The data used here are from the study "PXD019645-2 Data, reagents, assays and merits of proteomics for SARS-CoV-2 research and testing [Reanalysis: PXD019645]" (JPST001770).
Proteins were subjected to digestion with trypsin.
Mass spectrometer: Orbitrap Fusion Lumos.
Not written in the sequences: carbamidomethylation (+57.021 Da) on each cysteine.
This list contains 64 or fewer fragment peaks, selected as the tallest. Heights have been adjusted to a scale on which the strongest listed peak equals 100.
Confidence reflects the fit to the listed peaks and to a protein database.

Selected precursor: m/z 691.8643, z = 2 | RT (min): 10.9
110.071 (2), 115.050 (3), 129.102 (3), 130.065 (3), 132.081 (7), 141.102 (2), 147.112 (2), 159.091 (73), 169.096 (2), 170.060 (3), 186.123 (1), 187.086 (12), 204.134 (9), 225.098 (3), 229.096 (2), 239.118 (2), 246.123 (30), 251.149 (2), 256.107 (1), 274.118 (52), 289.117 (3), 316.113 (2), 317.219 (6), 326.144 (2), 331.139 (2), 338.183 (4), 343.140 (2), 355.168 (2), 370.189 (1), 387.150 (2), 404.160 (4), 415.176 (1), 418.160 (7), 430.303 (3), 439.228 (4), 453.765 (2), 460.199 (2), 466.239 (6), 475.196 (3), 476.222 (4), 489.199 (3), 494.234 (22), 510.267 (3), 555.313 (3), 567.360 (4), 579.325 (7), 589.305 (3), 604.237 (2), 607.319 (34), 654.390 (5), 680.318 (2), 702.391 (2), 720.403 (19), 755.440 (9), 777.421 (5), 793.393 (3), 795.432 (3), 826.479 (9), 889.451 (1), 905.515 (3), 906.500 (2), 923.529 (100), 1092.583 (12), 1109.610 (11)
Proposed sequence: SWWPATSHIIGK 99%
Molecular formula: C66H95N17O16
Explained intensity: 77%
Bonds covered: 10 of 11
Residues the ladder does not order: S1-W2
Explained peaks: y1 at 147.112, y2 at 204.134, y3 at 317.219, y4 at 430.303, y5 at 567.360, y6 at 654.390, y7 at 755.440, y8 at 826.479, y9 at 923.529, y10 at 1109.610, y10(2+) at 555.313, b2 at 274.118, b3 at 460.199, y1-H2O at 129.102, y2-H2O at 186.123, y9-H2O at 905.515, y9-NH3 at 906.500, y10-NH3 at 1092.583, b2-H2O at 256.107, a2 at 246.123, internal PA-CO at 141.102, internal PA at 169.096, internal SH at 225.098, internal HI at 251.149, internal TSH at 326.144, internal SHI at 338.183, internal TSHI at 439.228, internal PATSH at 494.234, internal PATSHI at 607.319, imm. H at 110.071, imm. W at 159.091